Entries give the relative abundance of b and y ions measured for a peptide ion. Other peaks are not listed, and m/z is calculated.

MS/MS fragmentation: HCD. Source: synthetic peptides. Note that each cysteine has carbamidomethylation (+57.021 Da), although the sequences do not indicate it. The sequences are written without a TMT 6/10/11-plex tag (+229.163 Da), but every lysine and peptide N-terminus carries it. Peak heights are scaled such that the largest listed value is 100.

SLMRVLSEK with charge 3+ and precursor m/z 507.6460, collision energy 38
296.679	3	y3²⁺
317.202	12	b1
359.218	47	b4²⁺
376.276	53	y1
408.752	5	b5²⁺
430.286	44	b2
465.294	5	b6²⁺
480.806	3	y6²⁺
505.318	39	y2
508.810	3	b7²⁺
546.326	4	y7²⁺
561.327	25	b3
573.331	19	b8²⁺
592.350	100	y3
602.868	12	y8²⁺
705.434	41	y4
804.503	20	y5
929.580	3	b6
1145.655	3	b8

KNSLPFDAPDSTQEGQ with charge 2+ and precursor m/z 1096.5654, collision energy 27
147.076	5	y1
204.098	4	y2
333.140	5	y3
461.199	12	y4
562.247	6	y5
587.428	13	b1
649.279	8	y6
666.390	20	b8²⁺
701.471	7	b2
714.916	6	b9²⁺
772.430	59	b10²⁺
788.503	12	b3
815.946	14	b11²⁺
861.358	62	y8
866.470	17	b12²⁺
901.587	100	b4
930.499	46	b13²⁺
932.396	75	y9
995.020	79	b14²⁺
998.640	2	b5
1023.531	39	b15²⁺
1047.422	4	y10
1145.708	13	b6
1260.735	98	b7
1291.544	31	y12
1331.772	46	b8
1543.852	7	b10
1630.884	3	b11
1731.932	2	b12

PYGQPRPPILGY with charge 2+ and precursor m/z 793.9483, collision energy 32
182.081	12	y1
239.103	6	y2
352.187	10	y3
464.764	19	b6²⁺
490.286	28	b2
547.308	12	b3
562.324	7	y5
618.359	33	b9²⁺
659.376	92	y6
674.901	40	b10²⁺
675.366	100	b4
703.411	61	b11²⁺
772.419	10	b5
912.530	92	y8
928.520	38	b6
1040.589	15	y9
1097.610	69	y10
1235.710	11	b9
1260.674	40	y11
1348.794	7	b10

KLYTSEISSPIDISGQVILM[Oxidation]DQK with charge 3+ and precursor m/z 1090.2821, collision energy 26
376.276	7	y1
504.334	7	y2
590.853	3	b6²⁺
619.361	7	y3
647.395	7	b7²⁺
690.911	7	b8²⁺
734.427	10	b9²⁺
766.397	7	y4
839.495	10	b11²⁺
879.481	13	y5
897.008	33	b12²⁺
901.500	7	y14²⁺
945.016	3	y15²⁺
953.551	23	b13²⁺
992.565	17	y6
997.067	17	b14²⁺
1089.607	100	b16²⁺
1139.141	20	b17²⁺
1195.683	10	b18²⁺
1252.225	3	b19²⁺
1276.713	3	y9
1363.745	7	y10
1467.846	3	b9

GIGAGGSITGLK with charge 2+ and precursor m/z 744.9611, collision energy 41
287.192	100	b1
376.276	84	y1
400.276	49	b2
457.297	52	b3
489.360	20	y2
528.334	37	b4
546.381	51	y3
585.356	21	b5
642.377	31	b6
647.429	53	y4
729.409	74	b7
760.513	12	y5
842.493	25	b8
847.545	9	y6
904.567	10	y7
943.541	21	b9
961.588	17	y8
1000.562	24	b10
1032.625	8	y9
1089.646	19	y10
1113.646	10	b11
1202.731	4	y11

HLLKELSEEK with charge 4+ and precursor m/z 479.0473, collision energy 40
184.118	7	b1²⁺
240.660	11	b2²⁺
297.202	7	b3²⁺
317.557	35	b4³⁺
360.571	21	b5³⁺
367.229	100	b1
376.276	61	y1
470.290	2	b8³⁺
475.831	41	b4²⁺
480.313	69	b2
505.318	51	y2
540.352	60	b5²⁺
593.397	8	b3
596.895	8	b6²⁺
634.361	23	y3
640.411	5	b7²⁺
660.892	5	y7²⁺
704.932	2	b8²⁺
717.434	1	y8²⁺
721.393	35	y4
834.477	4	y5
963.520	1	y6

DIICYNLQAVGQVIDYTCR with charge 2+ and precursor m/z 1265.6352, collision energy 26
175.119	13	y1
335.150	6	y2
345.197	45	b1
436.197	9	y3
458.281	55	b2
571.365	54	b3
599.261	100	y4
714.288	28	y5
731.396	35	b4
827.372	18	y6
894.459	27	b5
926.440	19	y7
1008.502	44	b6
1054.499	6	y8
1111.520	72	y9
1121.586	38	b7
1210.589	28	y10
1249.645	40	b8
1281.626	44	y11
1320.682	40	b9
1409.684	31	y12
1419.750	49	b10
1476.772	5	b11
1522.768	17	y13
1604.830	11	b12
1636.811	20	y14
1703.899	7	b13
1799.875	17	y15
1816.983	6	b14
1932.010	14	b15
1959.905	20	y16

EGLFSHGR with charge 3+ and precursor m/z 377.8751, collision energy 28
175.119	15	y1
185.103	43	y3²⁺
228.619	22	y4²⁺
232.140	31	y2
302.154	18	y5²⁺
359.213	7	b1
369.199	58	y3
387.206	2	y7²⁺
416.234	53	b2
450.742	1	b6²⁺
456.231	72	y4
479.253	1	b7²⁺
529.318	100	b3
603.300	16	y5
676.387	25	b4
763.419	11	b5
773.405	1	y7

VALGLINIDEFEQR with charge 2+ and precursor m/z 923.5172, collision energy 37
175.119	37	y1
303.178	71	y2
329.239	97	b1
400.276	100	b2
432.220	5	y3
513.360	44	b3
570.381	48	b4
579.289	24	y4
683.465	49	b5
708.331	66	y5
796.549	23	b6
823.358	7	y6
910.592	17	b7
936.442	5	y7
1023.676	6	b8
1050.485	12	y8
1138.703	13	b9
1163.569	10	y9
1267.746	5	b10
1276.653	4	y10
1333.675	17	y11
1446.759	6	y12
1517.796	8	y13
1543.857	1	b12